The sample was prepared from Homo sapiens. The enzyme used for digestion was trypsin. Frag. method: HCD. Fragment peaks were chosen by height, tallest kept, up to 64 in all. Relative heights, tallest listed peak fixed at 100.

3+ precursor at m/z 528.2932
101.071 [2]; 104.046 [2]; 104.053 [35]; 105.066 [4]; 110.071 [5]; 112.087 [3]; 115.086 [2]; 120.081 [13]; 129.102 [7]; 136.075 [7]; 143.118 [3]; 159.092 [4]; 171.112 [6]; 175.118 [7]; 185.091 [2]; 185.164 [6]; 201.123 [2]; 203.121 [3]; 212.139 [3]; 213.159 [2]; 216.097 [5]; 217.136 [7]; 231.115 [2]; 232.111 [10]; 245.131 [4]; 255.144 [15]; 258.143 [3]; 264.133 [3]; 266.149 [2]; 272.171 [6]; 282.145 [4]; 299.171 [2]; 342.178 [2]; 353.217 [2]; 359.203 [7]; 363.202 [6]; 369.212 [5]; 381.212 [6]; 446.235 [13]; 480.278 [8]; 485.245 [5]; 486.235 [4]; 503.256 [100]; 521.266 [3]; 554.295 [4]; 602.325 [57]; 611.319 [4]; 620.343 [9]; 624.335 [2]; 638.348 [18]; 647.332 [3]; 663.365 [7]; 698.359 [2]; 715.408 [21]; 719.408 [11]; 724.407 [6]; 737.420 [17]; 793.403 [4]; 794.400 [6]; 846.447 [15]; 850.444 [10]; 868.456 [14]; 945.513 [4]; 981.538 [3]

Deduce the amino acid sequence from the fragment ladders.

Converting the precursor at m/z 528.2932 (3+) to neutral mass gives 1581.858 Da.

y series (read from the C-terminus; start 19.018, water plus a proton):
y1 175.118: +156.100 = R
y2 272.171: +97.053 = P
y3 359.203: +87.032 = S
y4 446.235: +87.032 = S
y5 503.256: +57.021 = G
y6 602.325: +99.069 = V
y7 715.408: +113.083 = L/I
y8 846.447: +131.039 = M
y9 945.513: +99.066 = V
Last y -> MH+ (whole peptide): 637.35 = unidentified residues

b ladder, read from the N-terminal end, beginning with a proton (1.007):
b2 171.112: +170.105 = a gap, perhaps A + V, or G + L/I
b3 258.143: +87.031 = S
b ion 638.348: +380.205 = unidentified residues
b ion 737.420: +99.072 = V
b ion 868.456: +131.036 = M
b ion 981.538: +113.082 = L/I

So far the sequence reads (170.105 Da)S(380.205 Da)VMLVGSSPR, with masses in place of the unread parts. L stands for leucine or isoleucine, which have the same mass.

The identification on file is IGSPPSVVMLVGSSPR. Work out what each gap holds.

- IG: calculated 170.106, observed 170.105
- PPSV: calculated 380.206, observed 380.205
Peptide mass: 1581.855 Da (calculated).

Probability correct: 0.99
Fragment annotation: imm(M) = 104.05 | imm(R-NH3) = 112.09 | a2 = 143.12 | b2 = 171.11 | y1 = 175.12 | int SP = 185.09 | int LV-CO = 185.16 | int VM-CO = 203.12 | int LV = 213.16 | int ML-CO = 217.14 | int VM = 231.12 | int ML = 245.13 | y2-NH3 = 255.14 | b3 = 258.14 | int SPP-H2O = 264.13 | y2 = 272.17 | int SPP = 282.15 | y3-NH3 = 342.18 | y3 = 359.20 | int PPSV = 381.21 | y4 = 446.24 | int PPSVV = 480.28 | y5-H2O = 485.25 | y5-NH3 = 486.24 | y5 = 503.26 | b6-H2O = 521.27 | y6 = 602.33 | int PPSVVM = 611.32 | b7-H2O = 620.34 | b7 = 638.35 | y13++ = 663.37 | y7 = 715.41 | b8-H2O = 719.41 | b8 = 737.42 | y8 = 846.45 | b9-H2O = 850.44 | b9 = 868.46 | y9 = 945.51 | b10 = 981.54